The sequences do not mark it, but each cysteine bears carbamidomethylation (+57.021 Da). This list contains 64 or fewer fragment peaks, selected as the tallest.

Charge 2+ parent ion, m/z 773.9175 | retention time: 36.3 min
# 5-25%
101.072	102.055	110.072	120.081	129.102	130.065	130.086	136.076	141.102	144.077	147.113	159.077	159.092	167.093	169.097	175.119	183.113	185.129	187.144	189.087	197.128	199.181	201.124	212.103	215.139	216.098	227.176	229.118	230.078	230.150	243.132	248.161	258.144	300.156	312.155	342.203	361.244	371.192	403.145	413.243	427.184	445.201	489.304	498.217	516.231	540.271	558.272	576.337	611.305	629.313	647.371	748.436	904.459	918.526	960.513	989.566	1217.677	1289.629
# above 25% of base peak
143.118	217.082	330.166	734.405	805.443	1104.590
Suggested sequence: SELIDAIASASQLTK, almost certain
Modified residues: none | Elemental formula: C66H115N17O25 | Share of listed intensity explained: 72% | Backbone bonds with an ion: 13 of 14 | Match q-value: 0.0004 | Neutral mass: 1545.820 Da | Residues the ladder does not order: S1-E2
Peak annotations: immonium Q at 101.072, immonium E at 102.055, y1-H2O+ at 129.102, y1-NH3+ at 130.086, y1+ at 147.113, int AS at 159.077, int AI at 185.129, int LT-CO at 187.144, a2+ at 189.087, int LT-H2O at 197.128, int LI-CO at 199.181, int ID-CO at 201.124, int LT at 215.139, int SQ at 216.098, b2+ at 217.082, int LI at 227.176, int ID at 229.118, y2-H2O+ at 230.150, int EL at 243.132, y2+ at 248.161, int IDA at 300.156, b3-H2O+ at 312.155, b3+ at 330.166, int LID at 342.203, y3+ at 361.244, int DAIA at 371.192, y4+ at 489.304, b5-H2O+ at 540.271, b5+ at 558.272, y5+ at 576.337, b6-H2O+ at 611.305, b6+ at 629.313, y6+ at 647.371, y7+ at 734.405, y8+ at 805.443, y9+ at 918.526, y10+ at 989.566, y11+ at 1104.590, y12+ at 1217.677

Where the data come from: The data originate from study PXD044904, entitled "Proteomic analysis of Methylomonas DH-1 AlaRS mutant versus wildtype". Organism(s): Methylomonas sp. Sample details: strain: DH-1; material: cells; medium: nitrate mineral salts medium with 20% methane. The protease used was trypsin. Instrument: Q Exactive Plus (fragmentation by HCD).